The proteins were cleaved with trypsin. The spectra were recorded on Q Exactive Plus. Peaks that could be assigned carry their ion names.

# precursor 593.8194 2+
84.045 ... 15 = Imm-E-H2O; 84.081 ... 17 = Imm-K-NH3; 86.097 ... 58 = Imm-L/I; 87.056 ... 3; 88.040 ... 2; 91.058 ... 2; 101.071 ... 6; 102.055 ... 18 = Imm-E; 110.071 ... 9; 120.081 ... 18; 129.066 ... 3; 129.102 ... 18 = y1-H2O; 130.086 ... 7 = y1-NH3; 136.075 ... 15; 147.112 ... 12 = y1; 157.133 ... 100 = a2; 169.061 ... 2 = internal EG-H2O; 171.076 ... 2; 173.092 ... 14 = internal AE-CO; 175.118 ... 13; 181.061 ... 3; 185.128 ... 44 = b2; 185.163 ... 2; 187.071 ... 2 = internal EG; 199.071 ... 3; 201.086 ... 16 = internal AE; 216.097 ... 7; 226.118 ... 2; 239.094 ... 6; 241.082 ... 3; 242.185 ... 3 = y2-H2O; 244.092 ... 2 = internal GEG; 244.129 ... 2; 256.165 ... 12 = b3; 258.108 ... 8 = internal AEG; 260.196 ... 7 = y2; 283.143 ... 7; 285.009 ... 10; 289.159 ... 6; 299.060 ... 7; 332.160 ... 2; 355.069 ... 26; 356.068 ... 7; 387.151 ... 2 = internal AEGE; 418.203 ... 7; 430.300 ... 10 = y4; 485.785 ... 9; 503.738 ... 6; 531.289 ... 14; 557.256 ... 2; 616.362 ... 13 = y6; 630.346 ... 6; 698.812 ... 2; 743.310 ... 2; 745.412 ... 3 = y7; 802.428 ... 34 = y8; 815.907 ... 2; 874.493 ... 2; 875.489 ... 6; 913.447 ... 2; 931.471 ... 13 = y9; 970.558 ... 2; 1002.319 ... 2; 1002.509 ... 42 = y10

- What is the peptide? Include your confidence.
  AIAEGEGEGILK [firm, 99%]

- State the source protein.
  Pyruvate dehydrogenase complex subunit PDH-E3I (TGGT1_305980, S7UIE0), residues 560 to 571.

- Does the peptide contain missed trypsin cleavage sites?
  Count: 0.

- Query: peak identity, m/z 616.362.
  m/z 616.362: y6, the last 6 residues (GEGILK), charge 1+.